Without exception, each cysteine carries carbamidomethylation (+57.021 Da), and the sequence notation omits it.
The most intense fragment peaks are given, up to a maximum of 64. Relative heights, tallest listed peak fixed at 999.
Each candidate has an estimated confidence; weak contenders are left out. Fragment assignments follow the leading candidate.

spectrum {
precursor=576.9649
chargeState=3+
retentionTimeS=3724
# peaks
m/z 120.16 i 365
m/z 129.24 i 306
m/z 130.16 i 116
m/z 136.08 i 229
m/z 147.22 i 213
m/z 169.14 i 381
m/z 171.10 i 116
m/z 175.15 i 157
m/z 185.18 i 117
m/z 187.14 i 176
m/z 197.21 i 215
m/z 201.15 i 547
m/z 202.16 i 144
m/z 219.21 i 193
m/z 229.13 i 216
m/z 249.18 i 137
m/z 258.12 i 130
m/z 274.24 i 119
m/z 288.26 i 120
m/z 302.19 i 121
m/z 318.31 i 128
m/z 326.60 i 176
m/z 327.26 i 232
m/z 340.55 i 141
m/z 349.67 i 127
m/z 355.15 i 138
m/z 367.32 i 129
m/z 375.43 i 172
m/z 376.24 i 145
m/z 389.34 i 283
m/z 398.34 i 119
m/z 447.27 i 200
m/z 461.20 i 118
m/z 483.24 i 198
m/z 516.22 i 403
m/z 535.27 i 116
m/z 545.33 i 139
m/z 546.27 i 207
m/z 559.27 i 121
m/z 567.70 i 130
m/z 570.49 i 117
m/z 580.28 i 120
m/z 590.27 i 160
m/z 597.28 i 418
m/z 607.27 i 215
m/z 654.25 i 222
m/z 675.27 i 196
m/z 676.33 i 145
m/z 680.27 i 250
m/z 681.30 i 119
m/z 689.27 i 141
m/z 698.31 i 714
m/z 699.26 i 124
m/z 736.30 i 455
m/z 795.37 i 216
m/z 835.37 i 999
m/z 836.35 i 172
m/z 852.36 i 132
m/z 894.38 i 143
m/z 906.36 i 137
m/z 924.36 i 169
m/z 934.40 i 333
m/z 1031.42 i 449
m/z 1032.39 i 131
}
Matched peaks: y1+ +K = 147.22, y4+ +W(+31.99)LE = 607.27, y5+ +E = 736.30, y6+ +V = 835.37, y7+ +V = 934.40, y8+ +P = 1031.42, y8++ = 516.22, b5+ = 483.24, b6+ +N = 597.28, b7+ +T = 698.31, b7++ = 349.67, b8+ +P = 795.37, b8++ = 398.34, b9+ +V = 894.38, y2-H2O+ = 258.12, y4-NH3+ = 590.27, b6-NH3+ = 580.28, b7-H2O+ = 680.27, y3+ or b8-H2O++ = 389.34, b7+ M+1 = 699.26, y6+ M+1 = 836.35, y8+ M+1 = 1032.39
Candidate peptides:
#1 KPAADNTPVVEW(+31.99)LEK: very likely, 90%
Modifications: dioxidation on W12; Molecular formula: C77H121N19O26; Calculated monoisotopic mass: 1727.8730 Da; Bonds covered: 8 of 14; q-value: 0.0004; From protein: Uncharacterized protein (SPN3US_0060, G5DEF3); Protein's organism: Salmonella phage; Neutral mass: 1727.873 Da

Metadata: Organism: Salmonella phage SPN3US. The sample: material: cells; medium: M9CA medium with glucose. The sample was digested using trypsin. The peptides were measured on Orbitrap Fusion Lumos. Expect fragment mass errors of up to 0.5 m/z.